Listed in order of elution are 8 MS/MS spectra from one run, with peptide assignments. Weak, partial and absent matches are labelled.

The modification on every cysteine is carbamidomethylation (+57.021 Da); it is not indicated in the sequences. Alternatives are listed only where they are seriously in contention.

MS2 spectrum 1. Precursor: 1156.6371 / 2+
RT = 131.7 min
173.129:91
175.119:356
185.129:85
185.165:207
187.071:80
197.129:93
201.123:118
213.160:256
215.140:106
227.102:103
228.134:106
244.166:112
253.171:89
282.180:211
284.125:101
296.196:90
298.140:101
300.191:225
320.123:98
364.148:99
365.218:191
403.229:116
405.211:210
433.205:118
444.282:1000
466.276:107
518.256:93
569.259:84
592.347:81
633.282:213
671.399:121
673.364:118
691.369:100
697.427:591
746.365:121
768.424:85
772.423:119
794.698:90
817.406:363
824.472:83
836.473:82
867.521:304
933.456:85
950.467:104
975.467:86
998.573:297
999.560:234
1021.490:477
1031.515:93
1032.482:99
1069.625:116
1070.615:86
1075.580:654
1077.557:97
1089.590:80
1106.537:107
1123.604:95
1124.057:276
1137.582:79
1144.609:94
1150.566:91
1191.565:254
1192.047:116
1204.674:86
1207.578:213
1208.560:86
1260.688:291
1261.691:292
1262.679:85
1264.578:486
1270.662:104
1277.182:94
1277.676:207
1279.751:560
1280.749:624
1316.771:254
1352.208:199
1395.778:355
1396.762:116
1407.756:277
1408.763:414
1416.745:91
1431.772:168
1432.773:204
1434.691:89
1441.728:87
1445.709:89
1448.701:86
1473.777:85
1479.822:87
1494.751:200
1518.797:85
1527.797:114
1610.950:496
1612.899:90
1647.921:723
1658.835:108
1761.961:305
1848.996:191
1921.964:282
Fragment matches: y3+ = 365.218, y5+ = 592.347, y10+ = 1075.580, y12+ = 1260.688, y13+ = 1407.756, b2+ = 215.140, b6+ = 691.369, b14+ = 1518.797, y2-NH3+ = 201.123, b2-H2O+ = 197.129, b6-H2O+ = 673.364, b10-H2O+ = 1089.590, y12+ isotope = 1261.691, y13+ isotope = 1408.763
Candidates, best first: {"LTLSFELVFGKPGESIVQFAK selected as M+2": 0.55}

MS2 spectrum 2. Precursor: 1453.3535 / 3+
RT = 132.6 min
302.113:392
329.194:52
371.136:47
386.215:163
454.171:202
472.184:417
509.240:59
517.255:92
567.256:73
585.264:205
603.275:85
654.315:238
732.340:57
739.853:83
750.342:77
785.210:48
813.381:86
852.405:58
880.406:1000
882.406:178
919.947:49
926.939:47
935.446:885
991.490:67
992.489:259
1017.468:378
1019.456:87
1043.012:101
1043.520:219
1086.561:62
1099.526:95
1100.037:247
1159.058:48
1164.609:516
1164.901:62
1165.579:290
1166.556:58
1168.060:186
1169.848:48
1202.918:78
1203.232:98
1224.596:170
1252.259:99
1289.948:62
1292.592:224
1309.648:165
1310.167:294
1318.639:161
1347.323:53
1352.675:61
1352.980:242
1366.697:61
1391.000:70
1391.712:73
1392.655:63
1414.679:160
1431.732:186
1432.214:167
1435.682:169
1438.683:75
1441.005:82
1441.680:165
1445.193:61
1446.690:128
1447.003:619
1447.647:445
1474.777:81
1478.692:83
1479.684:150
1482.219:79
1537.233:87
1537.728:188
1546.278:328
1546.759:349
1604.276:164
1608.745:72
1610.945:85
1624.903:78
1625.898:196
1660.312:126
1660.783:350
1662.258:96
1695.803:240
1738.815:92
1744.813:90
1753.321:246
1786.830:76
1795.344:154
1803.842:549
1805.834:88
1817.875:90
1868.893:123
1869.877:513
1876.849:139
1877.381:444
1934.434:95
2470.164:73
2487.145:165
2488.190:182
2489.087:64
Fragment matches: y3+ = 329.194, y4+ = 386.215, y5+ = 517.255, y6+ = 654.315, y8+ = 880.406, y9+ = 1017.468, y9++ = 509.240, y11+ = 1292.592, y13+ = 1478.692, y13++ = 739.853, y14++ = 813.381, y16+ = 1869.877, y16++ = 935.446, y19++ = 1099.526, y20++ = 1168.060, y21++ = 1224.596, y23++ = 1309.648, y26++ = 1482.219, y29++ = 1660.783, y31++ = 1753.321, y32++ = 1803.842, y33++ = 1877.381, b2+ = 302.113, b5+ = 603.275, b6+ = 750.342, b22+ = 2487.145, b30++ = 1738.815, y14-NH3+ = 1608.745, y16-NH3++ = 926.939, y20-H2O++ = 1159.058, y27-H2O++ = 1537.233, y27-NH3++ = 1537.728, y31-NH3++ = 1744.813, y32-NH3++ = 1795.344, b3-H2O+ = 371.136, b4-H2O+ = 472.184, b5-H2O+ = 585.264, b6-H2O+ = 732.340, b9-NH3+ = 1019.456, p-H2O+++ = 1446.690, p-NH3+++ = 1447.003, y19++ isotope = 1100.037, y13+ isotope = 1479.684
Candidates, best first: {"DWSTLFTNANDQTN[Deamidated]EGIIHNTLPFFSVQFHPEHMGGPR selected as M+2": 0.55, "DWSTLFTN[Deamidated]ANDQTNEGIIHNTLPFFSVQFHPEHMGGPR selected as M+2": 0.25, "DWSTLFTNAN[Deamidated]DQTNEGIIHNTLPFFSVQFHPEHMGGPR selected as M+2": 0.10}
Protein match: Multifunctional protein CAD (NEMVEDRAFT_v1g189113, A7SF31); Taxon: Nematostella vectensis

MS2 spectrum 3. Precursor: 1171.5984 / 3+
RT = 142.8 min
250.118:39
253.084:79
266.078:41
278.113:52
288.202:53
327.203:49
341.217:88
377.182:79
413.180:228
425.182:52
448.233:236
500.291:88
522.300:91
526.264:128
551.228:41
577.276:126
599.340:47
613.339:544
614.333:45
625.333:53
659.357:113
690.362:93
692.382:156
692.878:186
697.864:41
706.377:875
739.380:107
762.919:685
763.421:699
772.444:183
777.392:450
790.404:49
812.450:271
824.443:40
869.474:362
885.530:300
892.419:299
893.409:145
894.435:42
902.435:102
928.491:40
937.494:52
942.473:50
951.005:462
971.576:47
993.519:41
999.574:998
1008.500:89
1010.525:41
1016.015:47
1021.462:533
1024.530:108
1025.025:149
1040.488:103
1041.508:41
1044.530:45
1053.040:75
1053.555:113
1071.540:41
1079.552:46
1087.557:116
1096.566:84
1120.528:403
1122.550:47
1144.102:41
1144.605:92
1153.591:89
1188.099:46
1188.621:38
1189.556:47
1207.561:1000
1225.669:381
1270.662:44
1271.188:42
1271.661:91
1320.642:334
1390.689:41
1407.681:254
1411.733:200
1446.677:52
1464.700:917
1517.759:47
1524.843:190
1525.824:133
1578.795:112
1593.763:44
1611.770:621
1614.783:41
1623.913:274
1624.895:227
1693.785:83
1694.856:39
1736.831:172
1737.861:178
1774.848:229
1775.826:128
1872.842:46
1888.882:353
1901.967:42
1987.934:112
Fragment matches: y2+ = 288.202, y3+ = 448.233, y4+ = 577.276, y5+ = 690.362, y6+ = 777.392, y7+ = 892.419, y8+ = 1021.462, y9+ = 1120.528, y10+ = 1207.561, y11+ = 1320.642, y12+ = 1407.681, y13+ = 1464.700, y14+ = 1611.770, y15+ = 1774.848, y16+ = 1888.882, y17+ = 1987.934, y27++ = 1614.783, b5+ = 522.300, b6+ = 659.357, b7+ = 772.444, b8+ = 885.530, b9+ = 999.574, b9++ = 500.291, b11+ = 1225.669, b11++ = 613.339, b12+ = 1411.733, b12++ = 706.377, b13+ = 1524.843, b13++ = 762.919, b14+ = 1623.913, b14++ = 812.450, b15++ = 869.474, b16++ = 951.005, b17++ = 1024.530, b18++ = 1053.040, b19++ = 1096.566, y10-H2O+ = 1189.556, y13-H2O+ = 1446.677, y14-H2O+ = 1593.763, b12-NH3++ = 697.864, b17-NH3++ = 1016.015, b18-NH3++ = 1044.530, b19-H2O++ = 1087.557, b20-H2O++ = 1144.102, b20-NH3++ = 1144.605, b21-NH3++ = 1188.099, a9+ = 971.576, int(NY-CO) = 250.118, int(NY) = 278.113, int(LVN) = 327.203, int(LLN) = 341.217, int(VNY) = 377.182, int(PEW) = 413.180, int(NYF) = 425.182, int(PEWL) = 526.264, int(PEWLV) = 625.333, int(PEWLVN) = 739.380, b13++ isotope = 763.421, b17++ isotope = 1025.025
Candidates, best first: {"AIVHTHLLNPEWLVNYFGSLSVEDSLECLR selected as M+1": 0.99}
Modified residues: only the fixed ones; Formula: C159H243N41O47S; Intensity explained: 82%; Backbone bonds with an ion: 24 of 29; Protein match: Clathrin heavy chain (NEMVEDRAFT_v1g163153, A7RVC0); Taxon: Nematostella vectensis

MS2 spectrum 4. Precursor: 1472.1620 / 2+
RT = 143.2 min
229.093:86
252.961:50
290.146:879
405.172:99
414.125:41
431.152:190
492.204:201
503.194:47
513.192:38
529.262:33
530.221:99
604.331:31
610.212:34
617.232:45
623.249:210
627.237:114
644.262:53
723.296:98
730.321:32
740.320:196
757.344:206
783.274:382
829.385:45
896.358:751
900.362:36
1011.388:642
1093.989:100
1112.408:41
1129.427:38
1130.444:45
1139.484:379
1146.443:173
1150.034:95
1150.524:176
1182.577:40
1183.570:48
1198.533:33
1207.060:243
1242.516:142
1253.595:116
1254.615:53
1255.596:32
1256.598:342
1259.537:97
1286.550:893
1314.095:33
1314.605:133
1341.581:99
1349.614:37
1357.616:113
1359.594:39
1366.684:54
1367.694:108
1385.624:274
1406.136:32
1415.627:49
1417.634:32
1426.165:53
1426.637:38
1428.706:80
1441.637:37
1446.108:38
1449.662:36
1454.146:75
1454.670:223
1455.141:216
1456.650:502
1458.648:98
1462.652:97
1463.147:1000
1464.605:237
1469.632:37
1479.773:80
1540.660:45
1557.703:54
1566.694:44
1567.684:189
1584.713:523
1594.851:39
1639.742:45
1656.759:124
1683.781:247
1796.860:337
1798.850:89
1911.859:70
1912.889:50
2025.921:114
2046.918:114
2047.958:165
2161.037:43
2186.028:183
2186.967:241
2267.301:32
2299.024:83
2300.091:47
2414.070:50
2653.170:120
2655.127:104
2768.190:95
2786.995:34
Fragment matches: y2+ = 290.146, y3+ = 405.172, y4+ = 492.204, y5+ = 623.249, y6+ = 783.274, y7+ = 896.358, y8+ = 1011.388, y9+ = 1139.484, y10+ = 1286.550, y11+ = 1385.624, y12+ = 1456.650, y13+ = 1584.713, y14+ = 1683.781, y15+ = 1796.860, y17+ = 2025.921, y19+ = 2299.024, y19++ = 1150.034, y20++ = 1207.060, y21++ = 1256.598, y22++ = 1314.095, y23++ = 1357.616, b2+ = 229.093, b4+ = 431.152, b5+ = 530.221, b6+ = 644.262, b7+ = 757.344, b10+ = 1146.443, b11+ = 1259.537, b14+ = 1557.703, b15+ = 1656.759, b23+ = 2653.170, b24+ = 2768.190, y13-H2O+ = 1566.694, y13-NH3+ = 1567.684, y20-NH3++ = 1198.533, y24-NH3++ = 1406.136, b4-NH3+ = 414.125, b5-NH3+ = 513.192, b6-NH3+ = 627.237, b7-NH3+ = 740.320, b8-NH3+ = 900.362, b10-NH3+ = 1129.427, b11-NH3+ = 1242.516, b12-NH3+ = 1341.581, b13-NH3+ = 1469.632, b14-NH3+ = 1540.660, b15-NH3+ = 1639.742, p-H2O++ = 1462.652, p-NH3++ = 1463.147, int(LCND) = 503.194, y22++ isotope = 1314.605
Candidates, best first: {"NNSDVNLCNDLVQAVFKDLCMSDDR selected as M+1": 0.99}
Modified residues: only the fixed ones; Formula: C119H192N36O45S3; Intensity explained: 74%; Backbone bonds with an ion: 22 of 24; Protein match: Uncharacterized protein (NEMVEDRAFT_v1g208016, A7S7J3); Taxon: Nematostella vectensis

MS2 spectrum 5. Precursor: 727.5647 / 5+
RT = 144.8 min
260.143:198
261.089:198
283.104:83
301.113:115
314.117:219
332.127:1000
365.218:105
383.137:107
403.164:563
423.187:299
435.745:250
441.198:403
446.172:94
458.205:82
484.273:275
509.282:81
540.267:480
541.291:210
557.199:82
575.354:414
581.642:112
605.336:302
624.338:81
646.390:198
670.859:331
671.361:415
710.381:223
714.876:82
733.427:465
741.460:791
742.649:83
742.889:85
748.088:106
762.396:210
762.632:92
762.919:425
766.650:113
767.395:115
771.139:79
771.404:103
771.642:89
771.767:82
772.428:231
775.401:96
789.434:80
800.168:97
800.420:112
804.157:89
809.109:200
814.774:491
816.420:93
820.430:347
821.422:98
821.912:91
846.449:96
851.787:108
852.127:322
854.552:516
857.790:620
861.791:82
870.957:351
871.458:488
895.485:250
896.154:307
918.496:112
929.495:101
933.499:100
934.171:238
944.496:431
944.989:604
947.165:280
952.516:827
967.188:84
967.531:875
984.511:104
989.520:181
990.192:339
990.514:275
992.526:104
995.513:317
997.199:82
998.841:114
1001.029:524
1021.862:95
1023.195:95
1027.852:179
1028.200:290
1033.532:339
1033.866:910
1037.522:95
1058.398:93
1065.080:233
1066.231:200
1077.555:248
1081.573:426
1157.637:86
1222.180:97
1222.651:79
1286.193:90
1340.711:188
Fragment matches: y3+ = 365.218, y5+ = 575.354, y6+ = 646.390, y7+ = 733.427, y8++ = 435.745, y9+ = 967.531, y9++ = 484.273, y10+ = 1081.573, y10++ = 541.291, y11++ = 605.336, y12+ = 1340.711, y12++ = 670.859, y14++ = 762.919, y15++ = 820.430, y16++ = 870.957, y17++ = 944.496, y18++ = 1001.029, y19++ = 1065.080, y19+++ = 710.381, y20+++ = 748.088, y21+++ = 771.767, y22+++ = 814.774, y23++ = 1286.193, y23+++ = 857.790, y24+++ = 895.485, y25+++ = 933.499, y26+++ = 952.516, y27+++ = 995.513, y28+++ = 1033.532, b3+ = 332.127, b4+ = 403.164, y18-NH3++ = 992.526, b3-H2O+ = 314.117, int(MK) = 260.143, int(ME) = 261.089, int(NEG-H2O) = 283.104, int(NEG) = 301.113, int(EAMN) = 446.172, y12++ isotope = 671.361, y16++ isotope = 871.458, y28+++ isotope = 1033.866
Candidates, best first: {"AMEAMNEGNLEEAIKLFTDAIMKNPHSAPLFAK selected as M+2": 0.75, "AMEAMN[Deamidated]EGNLEEAIKLFTDAIMKNPHSAPLFAK selected as M+1": 0.10, "AMEAMNEGN[Deamidated]LEEAIKLFTDAIMKNPHSAPLFAK selected as M+1": 0.10}
Deamidation and a 13C precursor both add about 1 Da.
Protein match: Hsp70-interacting protein N-terminal domain-containing protein (NEMVEDRAFT_v1g79755, A7RFM8); Taxon: Nematostella vectensis

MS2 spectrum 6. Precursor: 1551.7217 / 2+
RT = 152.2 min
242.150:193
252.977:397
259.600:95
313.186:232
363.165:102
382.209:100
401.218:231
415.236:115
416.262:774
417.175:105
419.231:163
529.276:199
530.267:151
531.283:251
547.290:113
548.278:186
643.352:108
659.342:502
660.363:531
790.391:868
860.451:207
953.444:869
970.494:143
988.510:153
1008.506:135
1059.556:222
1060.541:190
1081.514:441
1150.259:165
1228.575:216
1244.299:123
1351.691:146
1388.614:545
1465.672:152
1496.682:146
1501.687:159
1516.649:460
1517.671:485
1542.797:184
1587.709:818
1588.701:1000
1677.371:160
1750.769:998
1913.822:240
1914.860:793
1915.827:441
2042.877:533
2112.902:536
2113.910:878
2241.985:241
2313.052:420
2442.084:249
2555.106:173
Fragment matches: y3+ = 416.262, y4+ = 531.283, y5+ = 659.342, y6+ = 790.391, y7+ = 953.444, y8+ = 1081.514, y9+ = 1228.575, y10+ = 1388.614, y11+ = 1516.649, y12+ = 1587.709, y13+ = 1750.769, y14+ = 1913.822, y15+ = 2042.877, y16+ = 2113.910, y17+ = 2241.985, y18+ = 2313.052, y19+ = 2442.084, y20+ = 2555.106, b3+ = 313.186, b5+ = 547.290, b6+ = 660.363, b8+ = 860.451, b9+ = 988.510, b10+ = 1059.556, b4-H2O+ = 382.209, b5-H2O+ = 529.276, b5-NH3+ = 530.267, b6-NH3+ = 643.352, b9-H2O+ = 970.494, b13-H2O+ = 1496.682, int(LQ) = 242.150, int(QSF) = 363.165, y12+ isotope = 1588.701
Candidates, best first: {"ALQSFIEAQAQ[Deamidated]YYAQCFQYMQDLQR selected as M+1": 0.55, "ALQSFIEAQAQYYAQCFQYMQDLQR selected as M+2": 0.35}
Deamidation and a 13C precursor both add about 1 Da.
Protein match: Endophilin-B1 (NEMVEDRAFT_v1g169360, A7SDK8); Taxon: Nematostella vectensis

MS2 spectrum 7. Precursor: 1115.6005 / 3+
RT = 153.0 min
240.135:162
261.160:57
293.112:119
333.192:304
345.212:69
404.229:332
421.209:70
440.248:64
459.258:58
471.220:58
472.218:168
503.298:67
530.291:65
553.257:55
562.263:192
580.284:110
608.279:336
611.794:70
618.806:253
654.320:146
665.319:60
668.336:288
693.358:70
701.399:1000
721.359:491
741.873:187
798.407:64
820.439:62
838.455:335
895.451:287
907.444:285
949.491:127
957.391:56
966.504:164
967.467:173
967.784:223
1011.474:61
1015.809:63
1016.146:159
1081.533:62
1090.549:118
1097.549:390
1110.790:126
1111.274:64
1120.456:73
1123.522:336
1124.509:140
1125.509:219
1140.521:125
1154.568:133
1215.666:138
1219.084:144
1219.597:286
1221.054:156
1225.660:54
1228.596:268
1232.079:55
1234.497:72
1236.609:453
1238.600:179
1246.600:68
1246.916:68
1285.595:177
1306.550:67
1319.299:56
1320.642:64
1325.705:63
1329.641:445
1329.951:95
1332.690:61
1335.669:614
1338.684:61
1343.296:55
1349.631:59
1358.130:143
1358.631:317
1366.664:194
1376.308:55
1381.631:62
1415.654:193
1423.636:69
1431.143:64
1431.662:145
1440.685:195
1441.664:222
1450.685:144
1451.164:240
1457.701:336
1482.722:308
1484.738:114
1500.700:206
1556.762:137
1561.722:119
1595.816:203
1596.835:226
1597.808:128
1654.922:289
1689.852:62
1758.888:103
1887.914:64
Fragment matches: y3+ = 345.212, y4+ = 459.258, y5+ = 530.291, y11+ = 1215.666, y16+ = 1654.922, b9+ = 895.451, b13+ = 1366.664, b16+ = 1689.852, b13-NH3+ = 1349.631
Candidates, best first: {"LQPPSGSDLPPYNPILPASAITQVMLIANPTK selected as M+1": 0.50}

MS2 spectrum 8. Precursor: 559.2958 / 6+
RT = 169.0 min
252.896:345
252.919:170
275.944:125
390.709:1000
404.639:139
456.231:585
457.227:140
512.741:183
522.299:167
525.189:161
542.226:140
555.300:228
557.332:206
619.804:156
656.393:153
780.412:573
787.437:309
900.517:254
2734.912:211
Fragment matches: y4+ = 456.231, y5+ = 555.300, y7+ = 780.412, y7++ = 390.709, y9++ = 512.741, y11++ = 619.804, b5+ = 557.332, b6+ = 656.393, b7+ = 787.437, b8+ = 900.517
Candidates, best first: {"SLKDLVMLLYETSLLTSGFTLEDPQVHSGR selected as M+1": 0.90}
Modified residues: none; Formula: C149H241N37O48S; Intensity explained: 70%; Backbone bonds with an ion: 9 of 29; Protein match: Histidine kinase/HSP90-like ATPase domain-containing protein (NEMVEDRAFT_v1g178640, A7RJ66); Taxon: Nematostella vectensis

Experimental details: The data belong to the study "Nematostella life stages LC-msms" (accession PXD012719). Sampled organism(s): Nematostella vectensis. The proteins underwent trypsin digestion. Note that the data were acquired on Q Exactive with HCD fragmentation.